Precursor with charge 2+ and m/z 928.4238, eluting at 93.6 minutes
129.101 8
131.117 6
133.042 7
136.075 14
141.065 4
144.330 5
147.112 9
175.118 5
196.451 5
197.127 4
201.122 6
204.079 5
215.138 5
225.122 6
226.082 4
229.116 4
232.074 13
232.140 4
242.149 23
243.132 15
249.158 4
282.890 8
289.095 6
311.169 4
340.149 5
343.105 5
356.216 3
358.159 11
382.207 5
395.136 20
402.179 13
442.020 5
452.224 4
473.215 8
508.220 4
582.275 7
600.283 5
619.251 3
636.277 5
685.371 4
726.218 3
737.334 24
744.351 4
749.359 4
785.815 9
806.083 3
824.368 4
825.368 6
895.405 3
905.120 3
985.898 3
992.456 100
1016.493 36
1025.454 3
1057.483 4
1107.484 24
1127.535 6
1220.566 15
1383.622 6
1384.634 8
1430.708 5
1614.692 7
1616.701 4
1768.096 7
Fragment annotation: 175.118: y1 +R, 232.140: y2 +G, 452.224: y4 +GY, 737.334: y7 +PGM, 824.368: y8 +S, 895.405: y9 +A, 992.456: y10 +P, 1107.484: y11 +D, 1220.566: y12 +L, 1383.622: y13 +Y, 1614.692: y15 +C[+57.0215]A, 242.149: b2 +LQ, 402.179: b3 +C[+57.0215], 473.215: b4 +A, 636.277: b5 +Y, 749.359: b6 +L, 225.122: b2-NH3, 619.251: b5-NH3, 201.122: internal LD-CO, 204.079: internal C[+57.0215]A-CO, 229.116: internal LD, 232.074: internal C[+57.0215]A, 289.095: internal QC[+57.0215], 395.136: internal C[+57.0215]AY, 508.220: internal C[+57.0215]AYL, 133.042: imm(C(cam)), 136.075: imm(Y), 1384.634: y13+i
Putative peptide: LQC[+57.0215]AYLDPASPGMGYGR
Estimated confidence: 99%
Modified residues: carbamidomethylation on C3
Calculated mass: 1854.8393 Da
Mass error: -3.4 ppm
Explained intensity: 60%

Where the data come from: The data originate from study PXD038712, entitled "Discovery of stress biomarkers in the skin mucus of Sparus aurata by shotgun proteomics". Biological source: Sparus aurata. The protease here was trypsin. Measured on Q Exactive.